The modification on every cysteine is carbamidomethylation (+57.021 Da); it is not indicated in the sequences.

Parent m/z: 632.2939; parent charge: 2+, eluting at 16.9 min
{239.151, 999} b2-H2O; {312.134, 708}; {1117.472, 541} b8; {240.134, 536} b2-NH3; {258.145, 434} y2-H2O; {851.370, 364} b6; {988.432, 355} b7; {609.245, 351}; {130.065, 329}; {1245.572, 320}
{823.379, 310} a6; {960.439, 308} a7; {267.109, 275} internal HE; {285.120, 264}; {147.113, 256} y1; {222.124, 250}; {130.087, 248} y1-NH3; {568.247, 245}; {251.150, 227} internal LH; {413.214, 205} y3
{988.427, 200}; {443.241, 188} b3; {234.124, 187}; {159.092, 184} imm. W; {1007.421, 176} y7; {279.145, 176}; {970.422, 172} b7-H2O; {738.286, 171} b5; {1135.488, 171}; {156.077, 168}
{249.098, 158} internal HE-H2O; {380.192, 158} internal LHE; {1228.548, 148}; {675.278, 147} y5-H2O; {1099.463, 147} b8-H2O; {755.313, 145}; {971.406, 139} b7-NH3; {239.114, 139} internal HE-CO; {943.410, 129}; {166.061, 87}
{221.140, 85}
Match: QKWQELHEK and a calcium ion in place of two protons (+37.947 Da), position not fixed by the fragments - highly likely, 90%
Measured neutral mass: 1262.573 Da

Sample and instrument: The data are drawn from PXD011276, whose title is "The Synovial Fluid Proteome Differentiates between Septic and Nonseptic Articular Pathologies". The sample originates from Equus caballus. The study profiles the equine synovial fluid proteome to find protein markers that separate septic from non-septic joint disease, and osteoarthritis from osteochondrosis. Synovial fluid from clinically diagnosed horses and from healthy abattoir joints was compared by label-free quantitative proteomics. The runs here cover the healthy, osteoarthritis and osteochondrosis groups. Sample conditions: material: synovial fluid; health: healthy; collection: post mortem, abattoir; extract: ProteoMiner low-abundance protein enrichment, on-bead tryptic digest. Cleavage enzyme: trypsin. Data were collected on Q Exactive.